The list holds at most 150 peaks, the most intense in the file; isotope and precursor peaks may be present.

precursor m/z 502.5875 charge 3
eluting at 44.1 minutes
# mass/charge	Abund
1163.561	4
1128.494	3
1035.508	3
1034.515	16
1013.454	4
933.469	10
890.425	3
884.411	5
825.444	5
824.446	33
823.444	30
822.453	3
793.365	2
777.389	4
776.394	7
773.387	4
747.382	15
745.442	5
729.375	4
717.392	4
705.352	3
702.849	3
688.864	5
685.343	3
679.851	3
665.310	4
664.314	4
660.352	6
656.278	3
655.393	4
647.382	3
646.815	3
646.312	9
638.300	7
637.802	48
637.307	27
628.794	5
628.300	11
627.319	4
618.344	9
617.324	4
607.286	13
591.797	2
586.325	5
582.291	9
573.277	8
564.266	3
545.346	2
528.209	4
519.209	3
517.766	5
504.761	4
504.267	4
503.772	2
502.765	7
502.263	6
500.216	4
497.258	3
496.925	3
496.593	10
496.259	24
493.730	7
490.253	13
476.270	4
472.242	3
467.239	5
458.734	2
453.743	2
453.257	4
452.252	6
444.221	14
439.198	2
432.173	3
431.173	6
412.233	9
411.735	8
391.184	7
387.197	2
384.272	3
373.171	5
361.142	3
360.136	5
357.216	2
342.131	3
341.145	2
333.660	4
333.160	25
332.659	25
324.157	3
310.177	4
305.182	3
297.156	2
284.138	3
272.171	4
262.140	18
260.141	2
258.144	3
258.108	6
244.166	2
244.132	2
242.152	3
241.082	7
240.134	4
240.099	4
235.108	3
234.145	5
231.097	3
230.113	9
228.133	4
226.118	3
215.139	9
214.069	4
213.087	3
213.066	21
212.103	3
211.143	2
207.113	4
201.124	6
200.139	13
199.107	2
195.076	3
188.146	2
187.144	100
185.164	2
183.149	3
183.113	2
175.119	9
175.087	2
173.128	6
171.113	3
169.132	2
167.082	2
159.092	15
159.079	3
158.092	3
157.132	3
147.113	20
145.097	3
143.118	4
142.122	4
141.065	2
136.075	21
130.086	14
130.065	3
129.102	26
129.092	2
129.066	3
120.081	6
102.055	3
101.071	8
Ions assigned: 147.113 [y1 +K] | 262.140 [y2 +D] | 391.184 [y3 +E] | 490.253 [y4 +V] | 618.344 [y5 +K] | 747.382 [y6 +E] | 933.469 [y7 +W] | 467.239 [y7^2] | 1034.515 [y8 +T] | 517.766 [y8^2] | 1163.561 [y9 +E] | 582.291 [y9^2] | 646.312 [y10^2 +Q] | 702.849 [y11^2 +I] | 215.139 [b2 +TI] | 472.242 [b4 +QE] | 129.102 [y1-18] | 130.086 [y1-17] | 244.132 [y2-18] | 373.171 [y3-18] | 729.375 [y6-18] | 637.307 [y10-18^2] | 637.802 [y10-17^2] | 187.144 [a2] | 213.087 [ET-18 internal] | 230.113 [QE-28 internal] | 231.097 [ET internal] | 240.099 [QE-18 internal] | 240.134 [EK-18 internal] | 242.152 [IQ internal] | 258.108 [QE internal] | 258.144 [EK internal] | 357.216 [EKV internal] | 444.221 [WEK internal] | 101.071 [immonium Q] | 102.055 [immonium E] | 159.092 [immonium W] | 188.146 [a2 iso1] | 638.300 [y10-17^2 iso1] | 646.815 [y10^2 iso1]
Proposed sequence: TIQETWEKVEDK
Chance of being right: 0.99
Other possibilities: nothing close
Modifications: none | Chemical formula: C66H104N16O24 | Monoisotopic mass: 1504.7409 Da | Mass error: -0.2 ppm | Share of listed intensity explained: 43% | Bonds covered: 11 of 11 | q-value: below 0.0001 | Measured neutral mass: 1504.741 Da | Order taken from the database: none

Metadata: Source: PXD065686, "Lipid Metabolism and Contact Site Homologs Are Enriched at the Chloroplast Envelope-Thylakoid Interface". Taxonomy: Lathyrus oleraceus. Sample conditions: material: chloroplast membrane fraction; extract: sucrose gradient membrane fraction, in-gel tryptic digest. Protein digestion was performed with trypsin. Acquired on Orbitrap Eclipse.